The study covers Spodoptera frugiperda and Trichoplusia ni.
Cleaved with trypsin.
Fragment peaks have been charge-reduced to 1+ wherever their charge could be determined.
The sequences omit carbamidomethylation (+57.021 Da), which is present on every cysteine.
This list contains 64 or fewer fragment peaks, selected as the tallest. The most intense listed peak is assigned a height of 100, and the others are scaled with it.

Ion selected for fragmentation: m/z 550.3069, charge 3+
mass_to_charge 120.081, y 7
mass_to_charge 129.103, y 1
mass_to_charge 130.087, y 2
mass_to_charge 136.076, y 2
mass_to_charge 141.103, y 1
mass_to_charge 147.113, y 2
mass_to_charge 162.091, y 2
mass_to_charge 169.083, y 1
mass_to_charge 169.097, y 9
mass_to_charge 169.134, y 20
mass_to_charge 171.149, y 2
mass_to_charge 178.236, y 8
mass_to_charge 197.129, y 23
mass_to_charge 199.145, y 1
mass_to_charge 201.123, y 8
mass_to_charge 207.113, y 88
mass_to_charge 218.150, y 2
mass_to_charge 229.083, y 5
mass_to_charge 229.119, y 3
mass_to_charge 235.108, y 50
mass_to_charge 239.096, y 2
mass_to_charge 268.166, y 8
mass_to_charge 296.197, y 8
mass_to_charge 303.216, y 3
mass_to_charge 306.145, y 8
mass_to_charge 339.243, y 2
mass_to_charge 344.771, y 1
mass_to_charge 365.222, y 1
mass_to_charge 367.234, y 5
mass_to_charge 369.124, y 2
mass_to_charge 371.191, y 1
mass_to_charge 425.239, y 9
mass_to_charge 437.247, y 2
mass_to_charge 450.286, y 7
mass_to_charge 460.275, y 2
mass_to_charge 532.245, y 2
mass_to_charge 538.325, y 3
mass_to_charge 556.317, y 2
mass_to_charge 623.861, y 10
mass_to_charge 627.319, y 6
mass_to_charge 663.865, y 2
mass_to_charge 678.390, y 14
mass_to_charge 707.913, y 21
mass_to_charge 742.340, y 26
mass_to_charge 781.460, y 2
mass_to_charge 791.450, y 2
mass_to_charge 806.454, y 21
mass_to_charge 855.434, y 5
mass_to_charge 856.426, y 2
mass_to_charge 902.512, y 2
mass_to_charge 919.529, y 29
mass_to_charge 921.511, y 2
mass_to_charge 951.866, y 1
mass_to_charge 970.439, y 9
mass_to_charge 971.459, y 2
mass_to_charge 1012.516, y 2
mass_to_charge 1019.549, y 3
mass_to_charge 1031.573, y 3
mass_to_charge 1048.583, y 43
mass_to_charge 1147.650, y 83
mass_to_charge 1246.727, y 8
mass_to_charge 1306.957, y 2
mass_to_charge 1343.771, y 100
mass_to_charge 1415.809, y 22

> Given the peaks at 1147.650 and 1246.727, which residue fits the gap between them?
Difference 99.077, in line with valine (V) (residue mass 99.068).

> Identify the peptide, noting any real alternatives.
SFAPVVELQEVFRK
Estimated probability: 0.99

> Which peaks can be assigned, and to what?
147.113	y1
303.216	y2
450.286	y3
678.390	y5
806.454	y6
919.529	y7
460.275	y7^2+
1048.583	y8
1147.650	y9
1246.727	y10
623.861	y10^2+
1343.771	y11
707.913	y12^2+
235.108	b2
306.145	b3
129.103	y1-H2O
130.087	y1-NH3
902.512	y7-NH3
663.865	y11-NH3^2+
207.113	a2
141.103	internal-AP-CO
169.097	internal-AP
169.134	internal-PV-CO
171.149	internal-VV-CO
197.129	internal-PV
199.145	internal-VV
201.123	internal-VE-CO
229.119	internal-VE
268.166	internal-APV
296.197	internal-PVV
367.234	internal-APVV
371.191	internal-ELQ
425.239	internal-PVVE
538.325	internal-PVVEL
120.081	imm F

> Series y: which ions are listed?
y1, y2, y3, y5, y6, y7, y8, y9, y10, y11 and y12.

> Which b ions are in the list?
b2 and b3.